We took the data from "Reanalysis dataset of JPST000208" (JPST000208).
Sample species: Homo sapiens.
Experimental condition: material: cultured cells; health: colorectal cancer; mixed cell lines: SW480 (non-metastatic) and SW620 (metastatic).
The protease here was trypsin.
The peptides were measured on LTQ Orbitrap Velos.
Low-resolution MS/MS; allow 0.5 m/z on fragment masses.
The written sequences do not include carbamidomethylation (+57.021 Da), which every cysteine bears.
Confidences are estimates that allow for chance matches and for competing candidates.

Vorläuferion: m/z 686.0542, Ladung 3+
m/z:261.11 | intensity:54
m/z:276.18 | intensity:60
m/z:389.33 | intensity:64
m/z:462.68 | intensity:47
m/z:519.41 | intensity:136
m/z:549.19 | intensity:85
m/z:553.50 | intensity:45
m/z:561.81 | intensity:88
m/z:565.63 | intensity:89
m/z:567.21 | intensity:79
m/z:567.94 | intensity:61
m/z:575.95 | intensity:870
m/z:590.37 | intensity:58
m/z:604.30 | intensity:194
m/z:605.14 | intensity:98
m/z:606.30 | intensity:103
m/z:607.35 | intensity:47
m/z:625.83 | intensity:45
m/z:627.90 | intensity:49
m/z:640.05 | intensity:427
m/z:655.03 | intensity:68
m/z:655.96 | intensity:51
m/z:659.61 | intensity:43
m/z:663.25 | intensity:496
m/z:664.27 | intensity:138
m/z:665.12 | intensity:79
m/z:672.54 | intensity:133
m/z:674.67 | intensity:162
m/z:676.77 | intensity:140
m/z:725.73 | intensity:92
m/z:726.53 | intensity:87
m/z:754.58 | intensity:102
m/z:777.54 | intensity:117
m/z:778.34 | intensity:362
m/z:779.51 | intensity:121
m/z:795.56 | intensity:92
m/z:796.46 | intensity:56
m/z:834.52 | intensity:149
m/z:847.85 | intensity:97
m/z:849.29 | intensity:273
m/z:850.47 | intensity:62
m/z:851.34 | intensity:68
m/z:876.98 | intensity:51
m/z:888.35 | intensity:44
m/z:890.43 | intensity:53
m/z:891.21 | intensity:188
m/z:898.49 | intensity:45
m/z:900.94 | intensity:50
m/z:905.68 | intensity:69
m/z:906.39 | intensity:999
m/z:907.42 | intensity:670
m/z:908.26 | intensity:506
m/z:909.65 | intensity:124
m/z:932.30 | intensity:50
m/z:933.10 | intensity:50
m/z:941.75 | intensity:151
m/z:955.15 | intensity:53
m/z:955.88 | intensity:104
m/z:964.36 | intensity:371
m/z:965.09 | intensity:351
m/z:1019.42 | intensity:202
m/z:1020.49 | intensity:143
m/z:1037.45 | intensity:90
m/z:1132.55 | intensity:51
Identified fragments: [(276.18, "y2"), (549.19, "y4"), (606.30, "y5"), (663.25, "y6"), (778.34, "y7"), (849.29, "y8"), (906.39, "y9"), (1019.42, "y10"), (1132.55, "y11"), (964.36, "y18++"), (777.54, "b7"), (462.68, "b8++"), (1037.45, "b9"), (519.41, "b9++"), (575.95, "b10++"), (604.30, "b11++"), (640.05, "b12++"), (725.73, "b14++"), (754.58, "b15++"), (834.52, "b16++"), (891.21, "b17++"), (941.75, "b18++"), (888.35, "y9-H2O"), (898.49, "y17-H2O++"), (607.35, "y5 M+1"), (779.51, "y7 M+1"), (850.47, "y8 M+1"), (1020.49, "y10 M+1")]
Leading candidate: KNPPKVLFLLGADGGCITR
Posterior probability: 99%
Elemental formula: C92H154N26O25S
Explained intensity: 60%
Protein match: NADH-ubiquinone oxidoreductase 75 kDa subunit, mitochondrial (NDUFS1, P28331)
Species: Homo sapiens
Measured neutral mass: 2055.141 Da
Stretches of unproven order: N2-L7